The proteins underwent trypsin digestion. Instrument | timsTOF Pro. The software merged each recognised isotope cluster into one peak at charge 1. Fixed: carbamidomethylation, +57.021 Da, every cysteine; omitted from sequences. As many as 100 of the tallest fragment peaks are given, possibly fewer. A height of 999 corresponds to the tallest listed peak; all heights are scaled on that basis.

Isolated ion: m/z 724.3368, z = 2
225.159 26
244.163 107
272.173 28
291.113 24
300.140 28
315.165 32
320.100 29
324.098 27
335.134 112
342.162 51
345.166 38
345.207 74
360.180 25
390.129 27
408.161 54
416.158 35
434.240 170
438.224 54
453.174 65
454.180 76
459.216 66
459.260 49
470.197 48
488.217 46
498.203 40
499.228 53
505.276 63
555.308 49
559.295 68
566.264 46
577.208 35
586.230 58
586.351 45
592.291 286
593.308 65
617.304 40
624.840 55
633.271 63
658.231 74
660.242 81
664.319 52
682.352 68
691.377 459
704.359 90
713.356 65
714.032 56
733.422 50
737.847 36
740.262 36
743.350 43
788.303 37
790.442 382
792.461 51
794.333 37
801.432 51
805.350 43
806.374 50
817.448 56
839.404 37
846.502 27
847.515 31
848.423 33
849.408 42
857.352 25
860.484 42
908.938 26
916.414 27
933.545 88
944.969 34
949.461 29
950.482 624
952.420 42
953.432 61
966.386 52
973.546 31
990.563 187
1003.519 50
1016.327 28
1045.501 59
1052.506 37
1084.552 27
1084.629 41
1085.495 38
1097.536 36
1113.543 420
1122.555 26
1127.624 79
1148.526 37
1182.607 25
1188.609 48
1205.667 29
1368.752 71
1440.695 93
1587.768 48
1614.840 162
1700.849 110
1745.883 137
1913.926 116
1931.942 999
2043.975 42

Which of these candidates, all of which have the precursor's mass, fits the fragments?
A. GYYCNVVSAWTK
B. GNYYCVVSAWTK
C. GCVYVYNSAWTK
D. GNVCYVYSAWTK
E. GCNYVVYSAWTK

B - GNYYCVVSAWTK.

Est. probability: 99%
Interpreted peaks:
335.13 → b3
434.24 → y3
498.20 → b4
505.28 → y4
586.23 → internal YYCV
658.23 → b5
691.38 → y6
740.26 → b6-17
790.44 → y7
950.48 → y8
1113.54 → y9